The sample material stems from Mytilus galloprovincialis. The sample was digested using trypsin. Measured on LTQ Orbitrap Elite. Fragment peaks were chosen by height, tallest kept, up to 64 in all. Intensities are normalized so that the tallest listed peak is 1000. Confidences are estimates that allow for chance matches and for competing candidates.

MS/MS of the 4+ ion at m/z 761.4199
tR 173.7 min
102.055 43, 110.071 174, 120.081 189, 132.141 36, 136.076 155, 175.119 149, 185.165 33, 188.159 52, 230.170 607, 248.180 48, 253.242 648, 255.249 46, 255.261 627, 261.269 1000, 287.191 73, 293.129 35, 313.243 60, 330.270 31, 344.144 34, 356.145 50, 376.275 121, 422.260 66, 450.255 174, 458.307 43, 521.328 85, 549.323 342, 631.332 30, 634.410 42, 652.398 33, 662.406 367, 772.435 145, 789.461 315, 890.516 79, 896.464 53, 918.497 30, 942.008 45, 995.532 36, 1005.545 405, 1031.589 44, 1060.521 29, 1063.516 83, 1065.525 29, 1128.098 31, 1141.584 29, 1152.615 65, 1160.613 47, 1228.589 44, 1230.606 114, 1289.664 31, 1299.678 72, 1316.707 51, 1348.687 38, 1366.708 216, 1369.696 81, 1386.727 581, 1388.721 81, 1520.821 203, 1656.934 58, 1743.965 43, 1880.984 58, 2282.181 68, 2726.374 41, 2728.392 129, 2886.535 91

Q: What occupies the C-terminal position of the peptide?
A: That is arginine (R).

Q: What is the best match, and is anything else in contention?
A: [+229.1629]-GYVIVEDFFK[+229.1629]PEELEPC[+57.0215]K[+229.1629]R - firm, 99%

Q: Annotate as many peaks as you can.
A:
102.055	imm. E
120.081	imm. F
136.076	imm. Y
175.119	y1
230.170	intact tag
287.191	b1
344.144	int VED
356.145	int PEE
422.260	a2
450.255	b2
521.328	a3
549.323	b3
634.410	a4
652.398	int FFK[+229.1629]
662.406	b4
772.435	y4-NH3
789.461	y4
890.516	b6
918.497	y5
942.008	b12++
1005.545	b7
1031.589	y6
1141.584	y14++
1152.615	b8
1160.613	y7
1289.664	y8
1299.678	b9
1369.696	y9-NH3
1386.727	y9
1656.934	b10
1743.965	y10
2282.181	y14